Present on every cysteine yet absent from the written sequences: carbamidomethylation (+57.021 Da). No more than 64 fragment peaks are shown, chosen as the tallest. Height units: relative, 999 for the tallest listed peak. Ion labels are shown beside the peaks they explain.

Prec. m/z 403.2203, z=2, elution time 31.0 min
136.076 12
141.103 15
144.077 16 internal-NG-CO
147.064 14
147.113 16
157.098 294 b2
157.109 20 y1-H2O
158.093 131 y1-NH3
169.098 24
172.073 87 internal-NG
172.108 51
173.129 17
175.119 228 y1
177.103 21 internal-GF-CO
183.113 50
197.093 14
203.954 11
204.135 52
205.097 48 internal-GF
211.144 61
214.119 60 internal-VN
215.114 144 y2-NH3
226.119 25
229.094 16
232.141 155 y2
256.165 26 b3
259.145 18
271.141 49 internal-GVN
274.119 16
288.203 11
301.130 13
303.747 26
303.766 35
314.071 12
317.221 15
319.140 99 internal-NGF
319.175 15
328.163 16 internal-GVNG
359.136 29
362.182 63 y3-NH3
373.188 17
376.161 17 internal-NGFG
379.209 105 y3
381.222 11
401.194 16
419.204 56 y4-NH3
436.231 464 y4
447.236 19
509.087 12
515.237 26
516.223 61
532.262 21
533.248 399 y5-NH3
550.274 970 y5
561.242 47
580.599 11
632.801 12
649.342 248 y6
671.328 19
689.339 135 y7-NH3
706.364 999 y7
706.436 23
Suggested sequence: VGVNGFGR (confidence 99%)
Calculated monoisotopic mass: 804.4242 Da | Precursor mass error: +2.2 ppm | Cleavages seen: 7 of 7 | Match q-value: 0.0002 | Observed mass: 804.426 Da | Order not fixed by the main ion series: none

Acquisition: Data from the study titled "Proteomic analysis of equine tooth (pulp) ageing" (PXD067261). The material is from Equus caballus. The proteins underwent trypsin digestion. These spectra were measured on Q Exactive HF.